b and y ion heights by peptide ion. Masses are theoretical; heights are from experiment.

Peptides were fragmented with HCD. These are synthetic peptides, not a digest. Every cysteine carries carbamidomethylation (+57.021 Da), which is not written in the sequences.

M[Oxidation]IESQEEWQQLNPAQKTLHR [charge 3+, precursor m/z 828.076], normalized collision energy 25
175.119 4 y1+
261.127 40 b2+
390.169 29 b3+
475.780 14 y8++
477.201 5 b4+
526.310 2 y4+
532.802 7 y9++
589.344 7 y10++
605.260 3 b5+
653.373 7 y11++
654.405 1 y5+
717.402 12 y12++
734.303 6 b6+
810.442 19 y13++
863.345 4 b7+
874.963 17 y14++
939.484 31 y15++
950.553 11 y8+
1003.514 19 y16++
1047.030 82 y17++
1064.596 5 y9+
1111.551 100 y18++
1154.555 2 b19++
1168.093 7 y19++
1177.483 2 b9+
1177.680 2 y10+
1418.626 2 b11+

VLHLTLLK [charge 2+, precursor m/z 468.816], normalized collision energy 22
147.113 9 y1+
213.160 11 b2+
260.197 2 y2+
350.219 14 b3+
362.739 100 y6++
419.281 24 y7++
463.303 3 b4+
474.329 7 y4+
564.350 2 b5+
587.413 18 y5+
677.434 6 b6+
724.472 43 y6+
790.519 8 b7+
837.556 3 y7+

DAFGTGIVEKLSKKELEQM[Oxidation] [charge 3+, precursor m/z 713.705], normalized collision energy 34
166.053 46 y1+
187.071 64 b2+
294.112 26 y2+
334.140 16 b3+
391.161 11 b4+
423.154 5 y3+
492.209 3 b5+
536.238 5 y4+
549.230 3 b6+
561.297 1 y9++
625.345 8 y10++
665.281 3 y5+
689.866 11 y11++
739.400 24 y12++
793.376 12 y6+
795.942 9 y13++
824.453 39 y14++
874.977 32 y15++
903.487 100 y16++
921.471 8 y7+
977.022 45 y17++
987.531 3 b18++
1008.503 16 y8+
1121.587 11 y9+
1249.682 5 y10+
1378.725 5 y11+
1477.793 1 y12+

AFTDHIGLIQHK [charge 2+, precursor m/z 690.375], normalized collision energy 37
147.113 50 y1+
219.113 57 b2+
284.172 100 y2+
320.160 6 b3+
412.230 8 y3+
525.314 21 y4+
530.799 4 y9++
572.246 89 b5+
638.398 6 y5+
685.330 42 b6+
695.420 94 y6+
742.352 63 b7+
808.504 37 y7+
855.436 78 b8+
945.563 22 y8+
968.520 25 b9+
1060.590 6 y9+
1096.579 17 b10+
1161.637 15 y10+

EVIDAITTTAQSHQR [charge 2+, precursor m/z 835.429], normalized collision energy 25
175.119 7 y1+
229.118 23 b2+
303.178 9 y2+
342.202 5 b3+
440.236 8 y3+
457.229 12 b4+
515.257 5 y9++
527.268 17 y4+
528.266 50 b5+
571.799 5 y10++
607.318 16 y11++
641.350 16 b6+
655.327 15 y5+
664.831 19 y12++
721.373 37 y13++
726.364 22 y6+
742.398 11 b7+
770.908 3 y14++
827.412 38 y7+
843.446 2 b8+
928.460 39 y8+
1029.507 100 y9+
1142.591 31 y10+
1143.589 10 b11+
1213.628 12 y11+
1328.655 17 y12+
1367.680 2 b13+
1441.739 3 y13+
1495.739 3 b14+

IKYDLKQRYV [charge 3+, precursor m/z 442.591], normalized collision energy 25
118.086 3 y1+
242.186 11 b2+
347.206 8 y5++
381.231 1 b6++
403.748 86 y6++
437.251 7 y3+
461.261 5 y7++
520.277 27 b4+
542.793 100 y8++
565.309 27 y4+
606.840 95 y9++
633.361 2 b5+
693.404 5 y5+
806.488 2 y6+
921.515 2 y7+
1084.579 1 y8+

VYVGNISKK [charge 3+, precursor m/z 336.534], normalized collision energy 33
147.113 21 y1+
263.139 21 b2+
275.208 29 y2+
323.698 4 y6++
362.240 57 y3+
373.232 4 y7++
475.324 18 y4+
589.367 11 y5+
646.388 100 y6+
745.457 14 y7+

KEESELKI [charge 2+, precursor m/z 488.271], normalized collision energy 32
132.102 24 y1+
258.145 12 b2+
260.197 59 y2+
373.281 18 y3+
387.187 12 b3+
422.724 6 b7++
589.356 12 y5+
603.262 38 b5+
716.346 100 b6+
718.398 29 y6+
844.441 24 b7+
847.441 47 y7+

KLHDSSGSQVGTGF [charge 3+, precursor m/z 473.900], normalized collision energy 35
166.086 100 y1+
223.108 44 y2+
242.186 2 b2+
247.640 3 b4++
291.156 2 b5++
324.155 3 y3+
334.672 2 b6++
379.245 4 b3+
381.177 2 y4+
406.698 9 b8++
470.728 29 b9++
494.272 4 b4+
520.262 6 b10++
548.773 4 b11++
581.304 2 b5+
599.297 1 b12++
668.336 1 b6+
725.358 3 b7+
812.390 5 b8+
940.448 10 b9+
1039.517 2 b10+